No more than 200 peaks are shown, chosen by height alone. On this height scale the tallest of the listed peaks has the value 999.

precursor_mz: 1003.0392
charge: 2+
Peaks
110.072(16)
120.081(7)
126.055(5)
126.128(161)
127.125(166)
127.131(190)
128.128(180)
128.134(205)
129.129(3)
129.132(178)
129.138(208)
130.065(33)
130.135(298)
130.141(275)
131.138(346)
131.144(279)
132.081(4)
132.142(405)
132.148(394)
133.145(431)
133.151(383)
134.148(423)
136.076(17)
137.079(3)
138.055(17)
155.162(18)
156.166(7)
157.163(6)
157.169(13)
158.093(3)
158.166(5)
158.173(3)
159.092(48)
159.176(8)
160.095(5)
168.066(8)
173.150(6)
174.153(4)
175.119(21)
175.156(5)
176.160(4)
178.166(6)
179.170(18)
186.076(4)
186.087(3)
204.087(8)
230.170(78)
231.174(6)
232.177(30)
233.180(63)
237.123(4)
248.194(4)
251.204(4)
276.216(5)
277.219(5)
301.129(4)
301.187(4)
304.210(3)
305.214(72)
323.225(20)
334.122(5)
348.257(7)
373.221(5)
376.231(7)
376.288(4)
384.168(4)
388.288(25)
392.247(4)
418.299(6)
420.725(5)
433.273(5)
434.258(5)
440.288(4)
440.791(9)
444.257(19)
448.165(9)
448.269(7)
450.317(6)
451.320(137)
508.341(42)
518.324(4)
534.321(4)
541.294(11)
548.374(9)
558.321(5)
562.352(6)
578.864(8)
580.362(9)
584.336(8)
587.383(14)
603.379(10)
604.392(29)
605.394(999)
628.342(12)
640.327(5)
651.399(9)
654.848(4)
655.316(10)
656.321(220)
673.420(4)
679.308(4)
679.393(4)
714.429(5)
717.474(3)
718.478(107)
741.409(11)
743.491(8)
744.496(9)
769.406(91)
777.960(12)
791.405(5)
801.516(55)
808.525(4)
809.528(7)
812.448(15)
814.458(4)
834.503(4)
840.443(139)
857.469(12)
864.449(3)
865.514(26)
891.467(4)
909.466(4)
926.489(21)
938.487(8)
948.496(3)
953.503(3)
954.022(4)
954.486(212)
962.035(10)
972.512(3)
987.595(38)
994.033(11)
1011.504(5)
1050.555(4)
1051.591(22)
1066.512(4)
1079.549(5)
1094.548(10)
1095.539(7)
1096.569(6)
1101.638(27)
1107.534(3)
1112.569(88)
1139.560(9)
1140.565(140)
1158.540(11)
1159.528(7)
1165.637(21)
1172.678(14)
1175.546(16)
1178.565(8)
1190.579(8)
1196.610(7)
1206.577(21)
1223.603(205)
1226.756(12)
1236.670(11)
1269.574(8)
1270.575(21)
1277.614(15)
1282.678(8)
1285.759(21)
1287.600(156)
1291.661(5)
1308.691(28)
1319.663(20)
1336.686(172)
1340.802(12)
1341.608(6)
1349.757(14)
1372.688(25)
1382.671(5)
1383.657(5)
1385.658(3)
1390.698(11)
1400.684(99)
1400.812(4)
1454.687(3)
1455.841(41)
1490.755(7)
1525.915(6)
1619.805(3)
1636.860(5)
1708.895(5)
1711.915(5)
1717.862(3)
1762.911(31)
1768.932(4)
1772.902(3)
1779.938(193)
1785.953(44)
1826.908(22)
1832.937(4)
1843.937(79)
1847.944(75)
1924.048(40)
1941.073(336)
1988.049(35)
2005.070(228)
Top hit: no reliable match
Neutral mass: 2004.064 Da

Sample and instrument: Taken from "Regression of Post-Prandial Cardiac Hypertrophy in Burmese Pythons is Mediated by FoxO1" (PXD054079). The sample originates from Python bivittatus. Experimental condition: material: heart ventricle tissue; mixed: pooled feeding timepoints (TMT multiplex). Cleaved with trypsin. Data were collected on Q Exactive HF-X. Peaks come from MaxQuant's processed lists, in which most multiply charged fragments are given as 1+.